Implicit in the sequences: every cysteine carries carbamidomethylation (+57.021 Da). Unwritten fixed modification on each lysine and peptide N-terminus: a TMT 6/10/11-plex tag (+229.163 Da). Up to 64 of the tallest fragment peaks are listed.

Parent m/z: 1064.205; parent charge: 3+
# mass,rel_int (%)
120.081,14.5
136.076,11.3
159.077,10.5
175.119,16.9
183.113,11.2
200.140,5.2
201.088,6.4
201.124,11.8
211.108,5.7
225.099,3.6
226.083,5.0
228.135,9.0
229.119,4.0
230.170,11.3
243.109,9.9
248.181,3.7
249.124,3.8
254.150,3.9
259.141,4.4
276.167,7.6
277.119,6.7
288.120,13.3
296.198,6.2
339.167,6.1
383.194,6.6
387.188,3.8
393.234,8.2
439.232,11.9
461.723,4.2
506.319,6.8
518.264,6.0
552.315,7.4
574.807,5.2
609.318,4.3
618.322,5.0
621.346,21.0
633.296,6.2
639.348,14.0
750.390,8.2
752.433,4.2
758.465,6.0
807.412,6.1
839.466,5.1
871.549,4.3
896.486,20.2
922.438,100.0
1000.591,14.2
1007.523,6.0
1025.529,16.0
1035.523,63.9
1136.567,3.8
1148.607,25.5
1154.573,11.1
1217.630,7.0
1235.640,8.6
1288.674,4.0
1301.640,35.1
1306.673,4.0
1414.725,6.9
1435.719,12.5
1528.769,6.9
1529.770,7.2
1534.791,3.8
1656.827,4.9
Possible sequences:
  YLDEGDLISAEVQNIFEEGSLSLYTR (confident)
Formula: C139[13C]4H221N32[15N]O49
Calculated monoisotopic mass: 3189.5920 Da
Intensity explained: 86%
Backbone bonds with an ion: 25 of 25
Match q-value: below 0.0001
Observed mass: 3189.593 Da
Residues whose order the peaks leave open: none
Interpreted peaks: b(6) 922.438, b(7) 1035.523, y(11) 1301.640, b(8) 1148.607, b(3) 621.346, y(8) 896.486, y(1) 175.119, y(9) 1025.529, imm. F 120.081, y(5) 639.348, internal SAE 288.120, b(11) 1435.719, y(3) 439.232, internal IS 201.124, whole tag 230.170, imm. Y 136.076, internal IS-H2O 183.113, y(10) 1154.573, internal SA 159.077, internal QN 243.109, internal VQ 228.135, b(9) 1235.640, b(1) 393.234, b(4) 750.390, y(2) 276.167, y(4) 552.315, y(13) 13C 1529.770, b(9)-H2O 1217.630, y(12) 1414.725, y(13) 1528.769, b(2) 506.319, internal FE 277.119, internal AE 201.088, b(5) 807.412, y(9)-H2O 1007.523, internal VQ-CO 200.140, y(7) 839.466, y(14) 1656.827, y(2)-NH3 259.141, y(6) 752.433, b(10)-H2O 1288.674, internal LD 229.119, b(10) 1306.673, internal FE-CO 249.124, b(12) 1534.791, y(10)-H2O 1136.567, internal SAEV 387.188

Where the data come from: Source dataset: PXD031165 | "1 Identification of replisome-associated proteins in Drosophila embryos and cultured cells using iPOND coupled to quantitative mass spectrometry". Sampled organism(s): Drosophila melanogaster. Experimental condition: extract: iPOND streptavidin pull-down of EdU-labelled nascent chromatin; multiplexed conditions: EdU pulse and thymidine chase replicates. Proteins were subjected to digestion with trypsin. Fragmentation = HCD.